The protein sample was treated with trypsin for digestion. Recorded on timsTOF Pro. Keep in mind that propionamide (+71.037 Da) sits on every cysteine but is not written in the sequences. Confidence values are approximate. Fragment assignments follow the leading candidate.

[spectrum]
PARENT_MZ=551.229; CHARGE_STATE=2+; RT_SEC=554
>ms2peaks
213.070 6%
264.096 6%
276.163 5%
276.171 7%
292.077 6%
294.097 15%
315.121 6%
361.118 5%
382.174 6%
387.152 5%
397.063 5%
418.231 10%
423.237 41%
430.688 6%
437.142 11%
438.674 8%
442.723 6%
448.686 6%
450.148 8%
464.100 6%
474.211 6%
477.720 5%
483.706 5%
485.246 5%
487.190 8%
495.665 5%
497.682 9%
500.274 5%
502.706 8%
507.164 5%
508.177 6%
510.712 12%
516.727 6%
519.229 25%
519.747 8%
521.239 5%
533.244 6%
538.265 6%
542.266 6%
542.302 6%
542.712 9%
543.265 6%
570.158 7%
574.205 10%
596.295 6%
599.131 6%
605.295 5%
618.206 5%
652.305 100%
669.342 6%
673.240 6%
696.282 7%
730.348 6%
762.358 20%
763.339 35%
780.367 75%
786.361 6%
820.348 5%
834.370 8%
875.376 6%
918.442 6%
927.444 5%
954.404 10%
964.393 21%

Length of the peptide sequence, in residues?
Peptide length = 9 residues.

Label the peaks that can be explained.
276.163 -> y2 +TR, 423.237 -> y3 +F, 538.265 -> y4 +D, 652.305 -> y6 +GG, 780.367 -> y7 +Q, 954.404 -> y8 +C, 450.148 -> b3 +M(ox)CQ, 507.164 -> b4 +G, 521.239 -> y4-NH3, 762.358 -> y7-H2O, 763.339 -> y7-NH3, 382.174 -> y7-NH3^2, 294.097 -> a2, 519.229 -> p-CH4SO^2, 542.712 -> p-NH3^2

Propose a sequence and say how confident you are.
M(ox)CQGGDFTR - 99%

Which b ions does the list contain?
b3 and b4.

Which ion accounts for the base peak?
m/z 652.305 = y6; the last 6 residues (GGDFTR), charge 1+.

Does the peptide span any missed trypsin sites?
Missed sites: 0.